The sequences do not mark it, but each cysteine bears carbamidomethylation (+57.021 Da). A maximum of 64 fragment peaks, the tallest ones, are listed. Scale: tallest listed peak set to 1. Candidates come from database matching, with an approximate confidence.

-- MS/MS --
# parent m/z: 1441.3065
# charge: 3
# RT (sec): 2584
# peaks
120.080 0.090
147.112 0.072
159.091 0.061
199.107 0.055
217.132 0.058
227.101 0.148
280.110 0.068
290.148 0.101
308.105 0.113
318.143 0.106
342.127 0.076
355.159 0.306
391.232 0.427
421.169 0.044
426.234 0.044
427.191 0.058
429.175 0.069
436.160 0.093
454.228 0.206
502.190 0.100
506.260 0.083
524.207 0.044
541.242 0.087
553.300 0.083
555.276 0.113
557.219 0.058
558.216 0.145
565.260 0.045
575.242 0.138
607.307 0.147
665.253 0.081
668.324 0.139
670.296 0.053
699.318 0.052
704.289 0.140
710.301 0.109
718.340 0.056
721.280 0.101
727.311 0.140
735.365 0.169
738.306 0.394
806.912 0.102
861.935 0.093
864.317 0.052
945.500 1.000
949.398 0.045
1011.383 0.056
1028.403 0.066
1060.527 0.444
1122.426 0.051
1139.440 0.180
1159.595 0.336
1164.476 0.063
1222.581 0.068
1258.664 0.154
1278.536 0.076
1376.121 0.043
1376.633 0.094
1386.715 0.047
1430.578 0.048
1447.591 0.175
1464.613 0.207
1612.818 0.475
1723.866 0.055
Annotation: 120.080 imm F | 147.112 y1 | 159.091 imm W | 199.107 int(PE-CO) | 227.101 int(PE) | 280.110 int(FC-CO) | 308.105 int(FC) | 342.127 int(PED) | 355.159 int(QPE) | 391.232 y3 | 421.169 int(YQE) | 427.191 int(PNSQ) | 436.160 int(CFQ) | 454.228 int(PEQV) | 506.260 y4 | 553.300 int(PEQVV) | 555.276 int(PIQTD) | 557.219 int(PEDTN) | 607.307 y5 | 668.324 int(PEQVVD) | 704.289 int(PEDTNF) | 718.340 y6-NH3 | 727.311 int(PNSQNW) | 735.365 y6 | 806.912 y14^2 | 861.935 y15-H2O^2 | 945.500 y8 | 1060.527 y9 | 1159.595 y10 | 1258.664 y11 | 1376.121 y23^2 | 1376.633 y23^2 iso1 | 1386.715 y12 | 1612.818 y14
What it could be: {"[Carbamyl]-M[Oxidation]AYQEYPNSQNWPEDTNFCFQPEQVVDPIQTDPFK": "highly likely, 85%"}
Elemental formula: C192H269N47O64S2
Theoretical neutral mass: 4320.8681 Da
Precursor error: +6.8 ppm
Cleavages seen: 12 of 34
Protein match: Microtubule-associated protein 4 (MAP4, P27816)
Neutral mass: 4320.898 Da
Stretches of unproven order: M1-W12, P13-Q21, P22-E23, P28-I29, P33-F34

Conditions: This one is from Homo sapiens. The study asks whether the androgen dihydrotestosterone changes the proteome of primary human proximal tubular epithelial cells, compared with estradiol and control treatment. Proteomes were quantified with a spike-in SILAC standard in 4 independent experiments, and each sample was fractionated before LC-MS. The sample: material: primary proximal tubular epithelial cells; method: SILAC spike-in (heavy reference), Q Exactive. Fragmentation: HCD.